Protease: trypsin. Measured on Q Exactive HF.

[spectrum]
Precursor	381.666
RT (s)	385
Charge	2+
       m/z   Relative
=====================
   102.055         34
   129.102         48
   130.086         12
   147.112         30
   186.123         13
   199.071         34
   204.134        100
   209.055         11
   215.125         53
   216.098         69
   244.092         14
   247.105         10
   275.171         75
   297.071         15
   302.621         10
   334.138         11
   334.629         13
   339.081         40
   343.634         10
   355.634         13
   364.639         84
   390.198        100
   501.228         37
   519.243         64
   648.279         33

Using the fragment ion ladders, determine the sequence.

A precursor at m/z 381.666 with charge 2+ means a neutral mass of 761.317 Da.

y series, read from the C-terminus, beginning at water plus a proton (19.018):
y1 147.112: +128.094 = K
y2 204.134: +57.022 = G
y3 275.171: +71.037 = A
y4 390.198: +115.027 = D
y5 519.243: +129.045 = E
y6 648.279: +129.036 = E
Final y -> MH+: 114.05 = N

The matched sequence, NEEDAGK, has a theoretical mass of 761.319 Da.

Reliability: 99%
Peak annotations:
y1	147.112
y2	204.134
y3	275.171
y4	390.198
y5	519.243
y6	648.279
b2	244.092
y1-H2O	129.102
y1-NH3	130.086
y2-H2O	186.123
y5-H2O	501.228
a2	216.098
immonium E	102.055